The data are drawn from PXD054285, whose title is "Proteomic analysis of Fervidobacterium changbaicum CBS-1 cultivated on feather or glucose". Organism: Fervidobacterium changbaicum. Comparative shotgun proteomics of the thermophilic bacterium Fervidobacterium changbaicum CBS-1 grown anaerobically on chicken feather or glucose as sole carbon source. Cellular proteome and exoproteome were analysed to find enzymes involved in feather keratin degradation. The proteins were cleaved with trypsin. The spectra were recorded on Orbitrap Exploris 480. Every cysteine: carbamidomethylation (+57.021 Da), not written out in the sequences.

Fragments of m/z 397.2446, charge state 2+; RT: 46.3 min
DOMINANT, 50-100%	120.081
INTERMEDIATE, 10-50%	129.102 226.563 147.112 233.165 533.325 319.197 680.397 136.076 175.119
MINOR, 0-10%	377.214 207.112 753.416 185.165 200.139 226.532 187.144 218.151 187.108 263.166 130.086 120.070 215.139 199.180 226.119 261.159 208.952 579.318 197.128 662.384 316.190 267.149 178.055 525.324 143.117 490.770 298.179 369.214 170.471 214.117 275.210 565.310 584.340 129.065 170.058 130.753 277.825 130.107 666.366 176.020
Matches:
#1 IFTITAK (prob. 98%)
Modified residues: none; Calculated mass: 792.4745 Da; Precursor error: +0.1 ppm; Matched intensity: 57%; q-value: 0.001; Protein match: Chromate transporter (CBS1_00620, A0ABX5QPS8); Position in protein: 15-21; Species: Fervidobacterium changbaicum; Precursor neutral mass: 792.475 Da; Order not fixed by the main ion series: T3-I4
Fragment matches:
mz,ion
147.112,y1
218.151,y2
319.197,y3
533.325,y5
680.397,y6
261.159,b2
129.102,y1-H2O
130.086,y1-NH3
200.139,y2-H2O
662.384,y6-H2O
233.165,a2
187.144,int TI-CO
197.128,int TI-H2O
215.139,int TI
120.081,F immonium
130.107,y1-H2O isotope